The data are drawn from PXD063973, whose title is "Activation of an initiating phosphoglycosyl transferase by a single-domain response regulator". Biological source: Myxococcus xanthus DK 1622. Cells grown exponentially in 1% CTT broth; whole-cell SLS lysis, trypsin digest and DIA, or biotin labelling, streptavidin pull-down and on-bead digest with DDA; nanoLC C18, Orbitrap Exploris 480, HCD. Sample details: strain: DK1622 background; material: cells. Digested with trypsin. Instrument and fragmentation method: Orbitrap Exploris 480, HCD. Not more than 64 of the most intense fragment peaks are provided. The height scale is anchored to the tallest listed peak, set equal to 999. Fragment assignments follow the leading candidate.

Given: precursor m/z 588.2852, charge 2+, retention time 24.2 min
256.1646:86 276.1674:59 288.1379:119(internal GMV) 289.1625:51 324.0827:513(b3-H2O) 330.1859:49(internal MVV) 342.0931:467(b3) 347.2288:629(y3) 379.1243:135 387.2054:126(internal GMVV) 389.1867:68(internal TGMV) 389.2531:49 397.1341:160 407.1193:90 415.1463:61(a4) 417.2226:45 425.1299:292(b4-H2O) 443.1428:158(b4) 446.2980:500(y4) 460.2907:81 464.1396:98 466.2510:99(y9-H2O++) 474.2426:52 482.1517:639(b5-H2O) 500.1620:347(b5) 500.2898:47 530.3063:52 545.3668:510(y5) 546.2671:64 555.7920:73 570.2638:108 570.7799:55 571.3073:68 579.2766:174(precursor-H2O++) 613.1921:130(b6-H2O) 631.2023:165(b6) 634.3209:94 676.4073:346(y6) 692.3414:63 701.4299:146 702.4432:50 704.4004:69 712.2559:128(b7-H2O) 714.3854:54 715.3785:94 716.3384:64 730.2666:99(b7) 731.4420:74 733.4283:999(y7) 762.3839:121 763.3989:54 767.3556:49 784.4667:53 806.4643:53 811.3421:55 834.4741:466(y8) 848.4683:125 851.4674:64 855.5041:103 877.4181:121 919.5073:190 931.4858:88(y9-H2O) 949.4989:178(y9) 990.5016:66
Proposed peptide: EN(-nh3)DTGMVVLSK (0.75)
Neutral mass: 1174.556 Da